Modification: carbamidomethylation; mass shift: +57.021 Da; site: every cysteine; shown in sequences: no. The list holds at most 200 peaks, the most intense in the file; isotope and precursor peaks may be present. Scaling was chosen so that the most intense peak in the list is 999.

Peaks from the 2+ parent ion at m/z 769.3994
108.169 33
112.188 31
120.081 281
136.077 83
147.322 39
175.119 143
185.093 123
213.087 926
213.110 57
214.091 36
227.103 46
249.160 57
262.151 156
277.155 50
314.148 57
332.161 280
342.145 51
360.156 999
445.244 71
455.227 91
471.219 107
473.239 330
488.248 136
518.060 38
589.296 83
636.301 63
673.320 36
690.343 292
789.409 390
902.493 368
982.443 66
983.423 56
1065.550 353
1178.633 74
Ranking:
1. (+26.02)-EGFLYLVTTPESR (fairly high)
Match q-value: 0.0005; From protein: 3-hydroxyacyl-CoA dehydrogenase (H16_A1526, Q0KBG3); Residues: 253-265
Peak labels: 120.081 (immonium F), 136.077 (immonium Y), 175.119 (y1), 185.093 (a2), 213.087 (b2), 214.091 (b2 isotope), 227.103 (int(PE)), 249.160 (int(LY-CO)), 262.151 (y2), 277.155 (int(LY)), 332.161 (a3), 342.145 (b3-H2O), 360.156 (b3), 445.244 (a4), 455.227 (b4-H2O), 471.219 (y4-NH3), 473.239 (b4), 488.248 (y4), 589.296 (y5), 636.301 (b5), 673.320 (y6-NH3), 690.343 (y6), 789.409 (y7), 902.493 (y8), 1065.550 (y9), 1178.633 (y10)

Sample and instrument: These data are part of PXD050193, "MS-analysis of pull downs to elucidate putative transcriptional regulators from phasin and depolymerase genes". Species: Cupriavidus necator H16. Sample details: strain: Re2058/pCB113 (derived from H16); material: promoter pull-down eluate from crude protein extract; medium: mineral salts medium with canola oil and urea; treatment: promoter DNA pull-down. Proteins were subjected to digestion with trypsin. Instrument of acquisition: Q Exactive HF. Multiply charged fragments may be listed at their singly charged m/z, since the data were charge-deconvoluted.